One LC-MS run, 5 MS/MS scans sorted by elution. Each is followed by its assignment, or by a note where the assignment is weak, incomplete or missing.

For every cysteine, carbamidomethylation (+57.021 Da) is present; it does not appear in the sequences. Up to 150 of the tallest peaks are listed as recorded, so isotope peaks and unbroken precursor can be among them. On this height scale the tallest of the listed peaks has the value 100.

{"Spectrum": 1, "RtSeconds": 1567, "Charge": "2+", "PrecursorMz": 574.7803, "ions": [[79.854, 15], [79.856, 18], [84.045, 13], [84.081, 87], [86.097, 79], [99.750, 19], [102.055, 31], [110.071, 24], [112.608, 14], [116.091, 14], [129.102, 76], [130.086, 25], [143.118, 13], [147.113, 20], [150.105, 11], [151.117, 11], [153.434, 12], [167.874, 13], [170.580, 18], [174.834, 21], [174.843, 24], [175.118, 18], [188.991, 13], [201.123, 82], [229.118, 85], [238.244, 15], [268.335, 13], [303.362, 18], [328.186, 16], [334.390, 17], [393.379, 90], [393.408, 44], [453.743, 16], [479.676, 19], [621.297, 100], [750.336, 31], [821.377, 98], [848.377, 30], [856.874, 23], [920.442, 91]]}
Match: VEVAEPSNPGK with a sodium ion in place of a proton (+21.982 Da); the site is not settled
Confidence: fairly high, 90%
Precursor neutral mass: 1147.546 Da
Matched peaks: y1 = 147.113 | y7 = 750.336 | y8 = 821.377 | y9 = 920.442 | b2 = 229.118 | b3 = 328.186 | b8 = 848.377 | y1-H2O = 129.102 | y1-NH3 = 130.086 | a2 = 201.123 | immonium E-H2O = 84.045 | immonium K-NH3 = 84.081 | immonium E = 102.055

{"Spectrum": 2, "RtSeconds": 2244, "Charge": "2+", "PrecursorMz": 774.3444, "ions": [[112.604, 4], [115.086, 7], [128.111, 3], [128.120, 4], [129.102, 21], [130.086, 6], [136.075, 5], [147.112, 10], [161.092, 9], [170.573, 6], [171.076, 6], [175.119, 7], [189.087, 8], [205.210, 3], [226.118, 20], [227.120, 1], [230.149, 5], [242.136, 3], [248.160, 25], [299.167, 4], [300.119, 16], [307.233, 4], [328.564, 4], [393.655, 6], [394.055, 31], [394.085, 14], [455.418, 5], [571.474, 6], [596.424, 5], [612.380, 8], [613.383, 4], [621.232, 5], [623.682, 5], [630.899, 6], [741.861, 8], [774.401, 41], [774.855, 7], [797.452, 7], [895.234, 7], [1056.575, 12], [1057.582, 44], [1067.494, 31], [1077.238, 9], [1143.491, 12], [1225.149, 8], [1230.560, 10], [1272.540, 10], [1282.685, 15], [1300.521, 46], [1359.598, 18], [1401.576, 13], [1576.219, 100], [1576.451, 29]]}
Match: TSEYTNENPLETK, carrying a sodium ion in place of a proton (+21.982 Da) at an undetermined site
Confidence: low, 40%
Lower-ranked matches: something else (low, 60%)
Precursor neutral mass: 1546.674 Da
Matched peaks: y1 = 147.112 | y2 = 248.160 | y9 = 1067.494 | y10 = 1230.560 | y11 = 1359.598 | b2 = 189.087 | b11 = 1300.521 | b12 = 1401.576 | y1-H2O = 129.102 | y1-NH3 = 130.086 | y2-H2O = 230.149 | b2-H2O = 171.076 | b3-H2O = 300.119 | a2 = 161.092 | a11 = 1272.540 | immonium Y = 136.075

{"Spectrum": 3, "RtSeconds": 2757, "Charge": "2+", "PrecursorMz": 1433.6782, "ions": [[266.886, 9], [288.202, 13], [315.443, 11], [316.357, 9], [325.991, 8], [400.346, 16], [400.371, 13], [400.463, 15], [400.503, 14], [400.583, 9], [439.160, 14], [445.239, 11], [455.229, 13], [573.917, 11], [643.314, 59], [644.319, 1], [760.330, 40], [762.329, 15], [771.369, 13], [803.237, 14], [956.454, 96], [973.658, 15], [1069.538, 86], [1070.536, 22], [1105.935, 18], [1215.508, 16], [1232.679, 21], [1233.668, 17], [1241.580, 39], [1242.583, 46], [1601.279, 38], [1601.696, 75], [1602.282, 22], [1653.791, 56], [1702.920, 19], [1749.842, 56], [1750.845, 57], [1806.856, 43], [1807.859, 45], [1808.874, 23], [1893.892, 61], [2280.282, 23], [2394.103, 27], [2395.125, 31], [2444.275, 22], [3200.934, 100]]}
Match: AGSSGIP[Oxidation]GTTGASGPP[Oxidation]GLQGDIGQQGPQGER
Confidence: very low, 35%
Lower-ranked matches: something else (medium, 65%)
Precursor neutral mass: 2865.342 Da
Matched peaks: y7 = 771.369 | y9 = 956.454 | y10 = 1069.538 | y12 = 1241.580 | y17 = 1749.842 | y18 = 1806.856 | y19 = 1893.892 | y25 = 2394.103 | b8 = 643.314 | b6-H2O = 455.229 | b8 13C = 644.319 | y10 13C = 1070.536 | y12 13C = 1242.583 | y17 13C = 1750.845 | y18 13C = 1807.859 | y18 13C2 = 1808.874 | y25 13C = 2395.125

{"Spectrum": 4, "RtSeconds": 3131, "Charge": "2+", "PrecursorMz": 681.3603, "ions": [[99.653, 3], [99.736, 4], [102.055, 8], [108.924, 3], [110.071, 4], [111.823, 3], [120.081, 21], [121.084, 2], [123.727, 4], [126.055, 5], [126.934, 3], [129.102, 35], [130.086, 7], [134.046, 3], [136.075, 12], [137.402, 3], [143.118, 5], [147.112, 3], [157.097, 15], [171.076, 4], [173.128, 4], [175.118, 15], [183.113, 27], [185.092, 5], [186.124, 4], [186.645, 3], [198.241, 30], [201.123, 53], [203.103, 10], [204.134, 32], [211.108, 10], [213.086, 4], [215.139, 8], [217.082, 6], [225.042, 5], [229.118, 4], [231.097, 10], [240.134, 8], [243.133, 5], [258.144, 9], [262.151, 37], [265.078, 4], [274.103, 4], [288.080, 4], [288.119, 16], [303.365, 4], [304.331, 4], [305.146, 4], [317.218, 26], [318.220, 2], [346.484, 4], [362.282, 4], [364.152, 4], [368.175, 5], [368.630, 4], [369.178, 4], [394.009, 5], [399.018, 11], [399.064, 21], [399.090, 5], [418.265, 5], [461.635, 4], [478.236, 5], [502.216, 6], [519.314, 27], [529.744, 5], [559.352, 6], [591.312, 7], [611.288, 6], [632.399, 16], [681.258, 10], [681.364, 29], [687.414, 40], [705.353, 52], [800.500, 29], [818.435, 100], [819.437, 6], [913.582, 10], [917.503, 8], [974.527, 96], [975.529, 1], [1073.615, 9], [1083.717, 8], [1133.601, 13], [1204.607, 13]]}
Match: GVTEGVLNTLDSR picked at isotope +1
Confidence: high, 99%
Formula: C56H97N17O22
Calculated mass: 1359.6994 Da
Backbone bonds with an ion: 9 of 12
Taxon: Schistosoma mansoni
Precursor neutral mass: 1360.706 Da (M+1 peak)
Matched peaks: y1 = 175.118 | y2 = 262.151 | y5 = 591.312 | y6 = 705.353 | y7 = 818.435 | y8 = 917.503 | y9 = 974.527 | y11 = 1204.607 | b2 = 157.097 | b3 = 258.144 | b3-H2O = 240.134 | a2 = 129.102 | int(TEG) = 288.119 | immonium E = 102.055 | y7 13C = 819.437 | y9 13C = 975.529

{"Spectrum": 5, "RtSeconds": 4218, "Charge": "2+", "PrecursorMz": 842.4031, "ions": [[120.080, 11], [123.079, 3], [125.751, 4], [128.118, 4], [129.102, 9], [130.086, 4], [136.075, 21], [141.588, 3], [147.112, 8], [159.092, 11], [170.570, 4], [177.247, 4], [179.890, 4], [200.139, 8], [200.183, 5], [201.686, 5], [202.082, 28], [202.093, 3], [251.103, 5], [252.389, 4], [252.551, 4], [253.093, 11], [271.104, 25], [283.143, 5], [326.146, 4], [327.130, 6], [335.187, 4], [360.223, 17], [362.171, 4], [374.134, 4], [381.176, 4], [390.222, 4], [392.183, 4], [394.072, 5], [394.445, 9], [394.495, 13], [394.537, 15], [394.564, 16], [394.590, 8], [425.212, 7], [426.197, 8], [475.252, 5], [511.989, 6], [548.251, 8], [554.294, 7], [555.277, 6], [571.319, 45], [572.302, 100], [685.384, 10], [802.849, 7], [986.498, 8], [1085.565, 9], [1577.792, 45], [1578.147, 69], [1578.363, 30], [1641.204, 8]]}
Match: NSSYFVDWIPN[Deamidated]NVK
Confidence: fairly high, 95%
Formula: C78H110N18O24
Calculated mass: 1682.7940 Da
Precursor mass error: -1.4 ppm
Backbone bonds with an ion: 8 of 13
Taxon: Schistosoma mansoni
Precursor neutral mass: 1682.792 Da
Matched peaks: y1 = 147.112 | y3 = 360.223 | y4 = 475.252 | y5 = 572.302 | y6 = 685.384 | y8 = 986.498 | y9 = 1085.565 | b2 = 202.082 | y1-H2O = 129.102 | y1-NH3 = 130.086 | y5-NH3 = 555.277 | b3-H2O = 271.104 | int(PN[Deamidated]N) = 327.130 | int(FVD) = 362.171 | int(PN[Deamidated]NV) = 426.197 | int(FVDW) = 548.251 | immonium F = 120.080 | immonium Y = 136.075 | immonium W = 159.092

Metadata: The analysed material came from Schistosoma mansoni. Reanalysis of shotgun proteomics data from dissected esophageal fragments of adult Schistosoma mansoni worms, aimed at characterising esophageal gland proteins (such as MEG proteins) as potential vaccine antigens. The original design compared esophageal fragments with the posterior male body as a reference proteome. Conditions of this sample: material: esophageal fragment of adult worm; time: adult, 45 days after mouse infection. Digestion protease: trypsin. Note that the instrument was Q Exactive HF.